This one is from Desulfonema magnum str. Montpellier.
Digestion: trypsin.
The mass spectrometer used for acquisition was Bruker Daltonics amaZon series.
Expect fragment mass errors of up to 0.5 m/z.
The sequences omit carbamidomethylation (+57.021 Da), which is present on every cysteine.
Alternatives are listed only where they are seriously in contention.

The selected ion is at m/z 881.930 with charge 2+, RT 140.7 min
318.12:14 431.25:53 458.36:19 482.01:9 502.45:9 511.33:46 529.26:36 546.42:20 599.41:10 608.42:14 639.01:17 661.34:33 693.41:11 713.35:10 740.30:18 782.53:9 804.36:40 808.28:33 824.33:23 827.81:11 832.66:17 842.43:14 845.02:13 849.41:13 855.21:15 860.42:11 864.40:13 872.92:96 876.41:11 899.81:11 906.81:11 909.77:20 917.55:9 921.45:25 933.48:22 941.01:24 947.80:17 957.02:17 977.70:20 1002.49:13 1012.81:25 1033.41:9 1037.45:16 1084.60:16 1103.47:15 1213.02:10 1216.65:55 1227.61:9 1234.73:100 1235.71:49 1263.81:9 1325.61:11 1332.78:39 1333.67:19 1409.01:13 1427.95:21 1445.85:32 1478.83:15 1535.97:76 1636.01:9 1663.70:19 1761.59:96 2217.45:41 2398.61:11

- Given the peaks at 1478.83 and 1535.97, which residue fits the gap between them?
  The match is glycine (G): gap 57.14, residue mass 57.02.

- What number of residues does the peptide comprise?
  Residue count: 17.

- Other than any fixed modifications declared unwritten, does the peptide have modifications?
  Nope.

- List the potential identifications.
  VGAGPFPSELFDDIGNK (secure, 99%)

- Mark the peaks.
  318.12 = y3, 431.25 = y4, 511.33 = b6-H2O, 529.26 = b6, 546.42 = y5, 608.42 = b7-H2O, 661.34 = y6, 713.35 = b8, 740.30 = y13^2, 804.36 = y15^2, 808.28 = y7, 824.33 = b9-H2O, 832.66 = y16^2, 842.43 = b9, 872.92 = parent-H2O^2, 921.45 = y8, 1084.60 = b11-H2O, 1234.73 = y11, 1235.71 = y11 iso1, 1332.78 = b13, 1333.67 = b13 iso1, 1427.95 = b14-H2O, 1445.85 = b14, 1478.83 = y13, 1535.97 = y14, 1663.70 = y16